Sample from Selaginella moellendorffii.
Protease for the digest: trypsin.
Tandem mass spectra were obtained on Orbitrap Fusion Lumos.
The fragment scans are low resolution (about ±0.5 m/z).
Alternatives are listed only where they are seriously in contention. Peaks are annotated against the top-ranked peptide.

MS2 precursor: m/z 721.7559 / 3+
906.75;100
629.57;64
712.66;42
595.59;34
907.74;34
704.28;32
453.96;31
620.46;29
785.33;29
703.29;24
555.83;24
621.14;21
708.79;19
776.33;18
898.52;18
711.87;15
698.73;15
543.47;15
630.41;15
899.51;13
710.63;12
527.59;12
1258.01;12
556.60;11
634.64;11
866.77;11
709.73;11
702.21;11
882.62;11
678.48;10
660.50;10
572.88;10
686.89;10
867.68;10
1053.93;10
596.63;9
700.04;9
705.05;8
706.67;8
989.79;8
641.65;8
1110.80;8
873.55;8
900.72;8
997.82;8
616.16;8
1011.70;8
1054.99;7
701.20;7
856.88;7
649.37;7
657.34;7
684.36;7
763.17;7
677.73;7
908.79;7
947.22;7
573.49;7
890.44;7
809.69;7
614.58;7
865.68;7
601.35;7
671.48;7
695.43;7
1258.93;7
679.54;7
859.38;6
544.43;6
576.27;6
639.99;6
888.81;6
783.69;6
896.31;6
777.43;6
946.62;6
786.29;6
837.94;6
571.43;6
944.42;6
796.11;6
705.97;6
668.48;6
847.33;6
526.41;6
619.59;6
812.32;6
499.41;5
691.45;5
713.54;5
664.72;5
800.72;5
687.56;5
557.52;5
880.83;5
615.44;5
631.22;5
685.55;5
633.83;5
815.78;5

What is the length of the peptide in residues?
19 residues long.

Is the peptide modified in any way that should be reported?
None.

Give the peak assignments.
y8 906.75, b11++ 629.57, y5 595.59, y8 isotope 907.74, y8++ 453.96, b11-H2O++ 620.46, b14++ 785.33, b10++ 555.83, y6 708.79, b14-H2O++ 776.33, y9++ 527.59, b11 1258.01, y6 isotope 709.73, y9 1053.93, y5 isotope 596.63, b10 1110.80, b9 997.82, y9 isotope 1054.99, y7 809.69, b11 isotope 1258.93

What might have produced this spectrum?
1. LSRPDDSLLLFPTLPILPR [0.99]

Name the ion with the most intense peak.
The peak at m/z 906.75 is y8: the last 8 residues (PTLPILPR), charge 1+.

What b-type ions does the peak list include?
b9, b10, b11 and b14.

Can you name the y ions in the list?
y5, y6, y7, y8 and y9.

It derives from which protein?
Glutamine-dependent NAD(+) synthetase (SELMODRAFT_267968, D8RZ09), residues 306 to 324; number of other genes with the same peptide: 1.